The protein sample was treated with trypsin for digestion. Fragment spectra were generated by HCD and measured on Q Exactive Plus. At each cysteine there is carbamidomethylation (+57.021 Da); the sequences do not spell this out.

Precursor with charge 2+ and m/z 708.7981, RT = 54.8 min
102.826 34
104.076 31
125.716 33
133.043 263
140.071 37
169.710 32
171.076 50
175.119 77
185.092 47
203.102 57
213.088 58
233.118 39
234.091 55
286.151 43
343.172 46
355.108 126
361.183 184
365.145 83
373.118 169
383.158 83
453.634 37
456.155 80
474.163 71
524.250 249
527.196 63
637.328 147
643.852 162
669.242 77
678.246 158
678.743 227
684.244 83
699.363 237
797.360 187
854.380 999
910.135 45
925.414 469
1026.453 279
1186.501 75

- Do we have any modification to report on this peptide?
  No modification to report.

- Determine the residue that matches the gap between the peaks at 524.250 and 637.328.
  Here the gap is 113.078, a match for leucine or isoleucine (L/I) with its residue mass of 113.084.

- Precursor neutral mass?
  1415.582 Da, i.e. (m/z − 1.00728) × 2.

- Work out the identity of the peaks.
  y3 +RGE 361.183, y4 +Y 524.250, y5 +I 637.328, y6 +C 797.360, y7 +G 854.380, y8 +A 925.414, y9 +T 1026.453, y10 +C 1186.501, y3-H2O 343.172, b2-H2O 213.088, b3-H2O 373.118, b4-H2O 474.163, a2 203.102, C(cam) immonium 133.043

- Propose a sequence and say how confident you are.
  ETCTAGCIYRGE
Match probability: 99%
Alternative assignments: none close

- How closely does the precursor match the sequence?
  By calculation the m/z is 708.7978, which means an error of +0.5 ppm.

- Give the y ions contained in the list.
  y3, y4, y5, y6, y7, y8, y9 and y10.

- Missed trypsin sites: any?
  Missed cleavage count: 1; located after R10.